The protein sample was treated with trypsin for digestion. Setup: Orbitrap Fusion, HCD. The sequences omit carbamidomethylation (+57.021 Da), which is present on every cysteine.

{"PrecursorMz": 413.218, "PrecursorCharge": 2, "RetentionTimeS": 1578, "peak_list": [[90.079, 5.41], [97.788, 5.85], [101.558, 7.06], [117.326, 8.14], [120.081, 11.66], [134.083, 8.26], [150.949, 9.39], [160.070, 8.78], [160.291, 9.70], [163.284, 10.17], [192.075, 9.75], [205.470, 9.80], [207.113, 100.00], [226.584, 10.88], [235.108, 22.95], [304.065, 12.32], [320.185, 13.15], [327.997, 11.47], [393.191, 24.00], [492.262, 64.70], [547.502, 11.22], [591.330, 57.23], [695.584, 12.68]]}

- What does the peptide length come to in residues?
  It contains 7 residues.

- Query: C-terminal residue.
  Arginine (R)

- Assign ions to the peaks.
  * 207.113 = a2
* 492.262 = y4
* 591.330 = y5
* 393.191 = y3
* 235.108 = b2
* 120.081 = immonium F

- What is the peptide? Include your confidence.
  SFVVSMR, probability 0.95